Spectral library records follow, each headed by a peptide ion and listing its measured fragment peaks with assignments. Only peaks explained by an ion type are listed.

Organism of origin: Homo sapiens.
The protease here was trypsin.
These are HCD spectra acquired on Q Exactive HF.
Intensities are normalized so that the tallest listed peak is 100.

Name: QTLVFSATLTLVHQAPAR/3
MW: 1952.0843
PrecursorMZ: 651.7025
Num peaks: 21
175.119 25 y(1)+
187.144 22 int(TL-CO)
207.113 45 int(FS-CO)
212.103 39 b(2)-H2O+
215.139 28 int(TL)
217.098 23 int(FS-H2O)
230.114 37 b(2)+
235.107 30 int(FS)
325.187 38 b(3)-H2O+
340.185 22 y(6)++
343.206 37 y(3)+
414.246 33 y(4)+
446.266 25 y(8)++
542.306 51 y(5)+
679.362 100 y(6)+
682.887 26 y(13)++
778.431 58 y(7)+
891.514 40 y(8)+
992.565 74 y(9)+
1105.644 25 y(10)+
1206.697 19 y(11)+
Match confidence: 99%

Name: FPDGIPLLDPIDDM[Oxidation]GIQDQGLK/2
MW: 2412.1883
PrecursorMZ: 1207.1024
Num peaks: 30
217.134 8 a(2)+
245.129 8 b(2)+
270.108 29 int(PDG)
317.219 6 y(3)+
324.229 10 int(IPL)
360.156 9 b(3)+
383.193 29 int(PDGI)
389.181 9 a(4)+
417.177 33 b(4)+
439.255 39 int(PLLD)
445.278 13 y(4)+
502.266 100 a(5)+
530.261 36 b(5)+
560.307 8 y(5)+
688.364 12 y(6)+
723.351 8 y(13)++
858.471 9 y(8)+
941.512 8 y(9)-CH4SO+
942.481 11 y(17)++
968.510 10 b(9)+
1005.504 9 y(9)+
1056.533 7 y(10)-CH4SO+
1120.540 9 y(10)+
1235.557 7 y(11)+
1381.696 31 y(13)-CH4SO+
1445.695 36 y(13)+
1496.720 9 y(14)-CH4SO+
1560.725 9 y(14)+
1819.942 19 y(17)-CH4SO+
1883.939 17 y(17)+
Match confidence: 99%

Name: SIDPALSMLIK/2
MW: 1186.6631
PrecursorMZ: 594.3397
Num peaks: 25
84.081 8 immonium K-NH3
86.097 42 immonium L/I
129.103 9 y(1)-H2O+
130.087 6 y(1)-NH3+
141.103 4 int(PA-CO)
147.113 14 y(1)+
169.097 7 int(PA)
173.129 100 a(2)+
185.093 6 int(DP-CO)
201.124 27 b(2)+
213.088 5 int(DP)
229.119 7 int(ID)
260.197 5 y(2)+
282.181 4 int(PAL)
284.125 8 int(DPA)
316.150 7 b(3)+
332.164 5 int(LSM)
436.768 10 y(8)++
500.252 4 int(PALSM)
591.352 6 y(5)+
613.339 5 int(PALSML)
704.438 6 y(6)+
775.475 6 y(7)+
872.529 14 y(8)+
987.555 8 y(9)+
Match confidence: 99%